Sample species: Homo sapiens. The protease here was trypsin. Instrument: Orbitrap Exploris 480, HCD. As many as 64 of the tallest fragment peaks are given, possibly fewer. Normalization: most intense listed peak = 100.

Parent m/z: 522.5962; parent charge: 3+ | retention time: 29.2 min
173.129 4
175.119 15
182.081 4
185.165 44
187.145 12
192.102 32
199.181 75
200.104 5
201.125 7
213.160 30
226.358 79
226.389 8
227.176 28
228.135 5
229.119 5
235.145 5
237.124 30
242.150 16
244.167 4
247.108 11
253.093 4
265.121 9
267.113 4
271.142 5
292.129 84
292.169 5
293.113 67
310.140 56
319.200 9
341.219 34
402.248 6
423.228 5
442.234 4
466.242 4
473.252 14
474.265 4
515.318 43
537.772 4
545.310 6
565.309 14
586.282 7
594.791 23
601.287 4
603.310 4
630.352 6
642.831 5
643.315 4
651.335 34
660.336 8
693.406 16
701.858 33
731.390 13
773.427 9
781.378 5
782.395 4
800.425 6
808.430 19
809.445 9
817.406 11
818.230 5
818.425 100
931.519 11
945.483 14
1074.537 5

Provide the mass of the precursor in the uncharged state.
Subtract 1.00728 from the m/z and multiply the result by 3: 1564.767 Da.

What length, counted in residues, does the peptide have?
Residue count: 12.

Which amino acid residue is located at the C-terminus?
R, that is, arginine.

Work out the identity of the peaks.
[(175.119, "y_1"), (237.124, "a_2"), (247.108, "b_2-18"), (265.121, "b_2"), (402.248, "y_3"), (473.252, "y_7(2+)"), (537.772, "y_8(2+)"), (565.309, "y_4"), (586.282, "y_9-17(2+)"), (594.791, "y_9(2+)"), (642.831, "y_10-17(2+)"), (651.335, "y_10(2+)"), (693.406, "y_5"), (701.858, "y_11(2+)"), (808.430, "y_6"), (945.483, "y_7"), (1074.537, "y_8")]

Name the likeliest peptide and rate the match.
YTLNEHDKYNIR [confident, 99%]

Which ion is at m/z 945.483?
The ion y_7 gives the peak at m/z 945.483; it corresponds to the last 7 residues (HDKYNIR), charge 1+.

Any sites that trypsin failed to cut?
The missed-cleavage count is 1, with no cut after K8.